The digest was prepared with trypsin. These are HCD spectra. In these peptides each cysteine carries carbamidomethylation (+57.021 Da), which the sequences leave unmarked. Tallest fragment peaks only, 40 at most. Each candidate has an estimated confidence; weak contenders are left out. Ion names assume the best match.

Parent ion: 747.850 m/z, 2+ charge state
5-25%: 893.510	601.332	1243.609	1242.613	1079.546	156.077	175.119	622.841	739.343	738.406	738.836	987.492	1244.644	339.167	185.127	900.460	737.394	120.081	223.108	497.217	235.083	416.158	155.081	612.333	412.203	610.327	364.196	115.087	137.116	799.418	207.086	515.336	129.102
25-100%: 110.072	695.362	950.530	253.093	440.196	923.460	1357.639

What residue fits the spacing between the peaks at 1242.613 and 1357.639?
Taking the difference yields 115.026, in agreement with asparagine (N) with deamidation, residue mass 115.027.

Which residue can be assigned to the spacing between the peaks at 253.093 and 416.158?
Measured gap 163.065 versus residue mass 163.063: a match to tyrosine (Y).

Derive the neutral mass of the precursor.
1493.685 Da, where the mass equals 2 times (m/z − 1.00728).

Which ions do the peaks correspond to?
{"110.07": "imm H", "120.08": "imm F", "175.12": "y1", "235.08": "b2-H2O", "253.09": "b2", "416.16": "b3", "737.39": "y6", "739.34": "precursor-NH3(2+)", "923.46": "y8", "1079.55": "y10", "1242.61": "y11", "1243.61": "y11 iso1", "1357.64": "y12"}

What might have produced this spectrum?
HN(+0.98)YGVGESFTVQR
Estimated confidence: almost certain

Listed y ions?
y1, y6, y8, y10, y11 and y12.